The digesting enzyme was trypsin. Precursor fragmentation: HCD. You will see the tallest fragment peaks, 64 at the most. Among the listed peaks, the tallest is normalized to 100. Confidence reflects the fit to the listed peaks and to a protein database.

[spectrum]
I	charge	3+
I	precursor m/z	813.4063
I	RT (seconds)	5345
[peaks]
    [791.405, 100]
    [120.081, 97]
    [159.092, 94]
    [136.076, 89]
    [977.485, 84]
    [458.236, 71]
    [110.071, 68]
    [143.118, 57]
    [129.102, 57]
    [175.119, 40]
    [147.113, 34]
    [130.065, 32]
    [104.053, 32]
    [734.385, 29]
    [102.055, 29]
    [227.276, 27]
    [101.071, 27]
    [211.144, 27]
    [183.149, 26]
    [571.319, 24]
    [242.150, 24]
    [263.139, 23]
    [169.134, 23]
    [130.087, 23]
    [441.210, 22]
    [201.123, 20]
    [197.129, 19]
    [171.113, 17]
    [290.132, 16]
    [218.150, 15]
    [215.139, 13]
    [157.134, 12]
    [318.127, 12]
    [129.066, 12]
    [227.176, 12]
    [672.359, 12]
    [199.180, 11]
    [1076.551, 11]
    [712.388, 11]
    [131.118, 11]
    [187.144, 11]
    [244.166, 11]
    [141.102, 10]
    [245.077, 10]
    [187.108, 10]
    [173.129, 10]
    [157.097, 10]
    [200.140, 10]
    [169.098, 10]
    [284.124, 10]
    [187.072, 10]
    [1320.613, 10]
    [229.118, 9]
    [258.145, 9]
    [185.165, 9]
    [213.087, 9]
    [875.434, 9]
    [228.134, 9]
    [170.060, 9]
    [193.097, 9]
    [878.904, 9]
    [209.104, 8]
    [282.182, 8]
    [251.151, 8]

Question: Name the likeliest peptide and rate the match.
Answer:
  WMAPILSFTADEVWGYLPGER (90%)

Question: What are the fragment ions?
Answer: {"175.119": "y1", "458.236": "y4", "571.319": "y5", "734.385": "y6", "791.405": "y7", "977.485": "y8", "1076.551": "y9", "1320.613": "y11", "318.127": "b2", "712.388": "b6", "441.210": "y4-NH3", "290.132": "a2", "141.102": "internal AP-CO", "169.098": "internal AP", "173.129": "internal LS-CO", "183.149": "internal PI-CO", "187.072": "internal AD", "199.180": "internal IL-CO", "201.123": "internal LS", "211.144": "internal PI", "227.176": "internal IL", "229.118": "internal EV", "245.077": "internal DE", "282.182": "internal API", "284.124": "internal PGE", "102.055": "imm E", "104.053": "imm M", "120.081": "imm F", "136.076": "imm Y", "159.092": "imm W"}